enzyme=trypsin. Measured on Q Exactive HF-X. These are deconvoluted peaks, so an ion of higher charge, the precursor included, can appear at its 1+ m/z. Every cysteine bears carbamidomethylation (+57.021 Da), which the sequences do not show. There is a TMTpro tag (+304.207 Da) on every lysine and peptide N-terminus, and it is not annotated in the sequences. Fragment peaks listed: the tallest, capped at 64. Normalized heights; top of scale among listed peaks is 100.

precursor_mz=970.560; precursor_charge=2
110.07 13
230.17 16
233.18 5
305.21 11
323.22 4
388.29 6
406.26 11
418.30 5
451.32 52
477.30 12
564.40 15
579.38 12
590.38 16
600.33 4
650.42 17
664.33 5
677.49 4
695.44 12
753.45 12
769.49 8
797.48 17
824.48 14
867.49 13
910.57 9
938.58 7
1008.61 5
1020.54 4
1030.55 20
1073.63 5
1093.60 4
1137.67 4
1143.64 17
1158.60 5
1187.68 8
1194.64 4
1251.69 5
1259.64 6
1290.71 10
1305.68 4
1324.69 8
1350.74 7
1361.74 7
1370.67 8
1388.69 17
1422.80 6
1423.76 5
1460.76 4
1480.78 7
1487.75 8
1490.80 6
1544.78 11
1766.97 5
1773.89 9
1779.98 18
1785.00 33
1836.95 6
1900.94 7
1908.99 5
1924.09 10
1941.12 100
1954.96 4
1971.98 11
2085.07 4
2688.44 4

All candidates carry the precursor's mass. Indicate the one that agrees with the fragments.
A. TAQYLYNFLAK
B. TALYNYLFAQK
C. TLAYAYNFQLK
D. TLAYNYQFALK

Answer: B

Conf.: 99%
Fragment ions:
m/z 451.32: y1
m/z 579.38: y2
m/z 650.42: y3
m/z 797.48: y4
m/z 910.57: y5
m/z 1073.63: y6
m/z 1187.68: y7
m/z 1350.74: y8
m/z 406.26: b1
m/z 477.30: b2
m/z 590.38: b3
m/z 753.45: b4
m/z 867.49: b5
m/z 1030.55: b6
m/z 1143.64: b7
m/z 1290.71: b8
m/z 1361.74: b9
m/z 305.21: whole tag